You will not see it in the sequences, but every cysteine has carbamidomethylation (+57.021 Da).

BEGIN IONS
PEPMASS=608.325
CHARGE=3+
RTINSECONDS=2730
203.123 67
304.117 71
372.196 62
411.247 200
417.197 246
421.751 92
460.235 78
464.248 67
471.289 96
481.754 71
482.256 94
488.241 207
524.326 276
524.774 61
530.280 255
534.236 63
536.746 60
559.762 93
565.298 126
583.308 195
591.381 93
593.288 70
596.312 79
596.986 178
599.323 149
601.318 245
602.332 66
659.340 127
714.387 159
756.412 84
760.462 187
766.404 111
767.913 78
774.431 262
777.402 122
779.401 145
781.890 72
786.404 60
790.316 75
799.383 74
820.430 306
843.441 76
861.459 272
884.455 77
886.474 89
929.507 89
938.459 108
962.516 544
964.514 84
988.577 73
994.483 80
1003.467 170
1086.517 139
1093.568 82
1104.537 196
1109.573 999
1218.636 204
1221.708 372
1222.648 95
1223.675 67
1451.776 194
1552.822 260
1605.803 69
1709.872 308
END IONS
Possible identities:
#1 LASTDLIFTSYSIVHR	confident
Mods: none
Chemical formula: C83H131N21O25
Monoisotopic mass: 1821.9625 Da
Measured neutral mass: 1821.953 Da
Residues whose order the peaks leave open: A2-D5, Y11-S12, V14-R16
What each peak is:
y3+: 411.25
int STDL: 417.20
a5+: 460.24
y8++: 481.75
b5+: 488.24
y4+: 524.33
b6-H2O+: 583.31
b6+: 601.32
p-H2O+++: 602.33
y6-H2O+: 756.41
y13-NH3++: 767.91
y6+: 774.43
y7-H2O+: 843.44
b8+: 861.46
b9+: 962.52
y9+: 1109.57
y10+: 1222.65
y15+: 1709.87

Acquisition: Organism: Flavobacterium johnsoniae. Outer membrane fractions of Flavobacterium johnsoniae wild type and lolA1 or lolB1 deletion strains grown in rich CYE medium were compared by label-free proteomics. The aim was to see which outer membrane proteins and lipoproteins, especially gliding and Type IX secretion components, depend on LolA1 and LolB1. The digesting enzyme was trypsin. Instrument used: timsTOF Pro.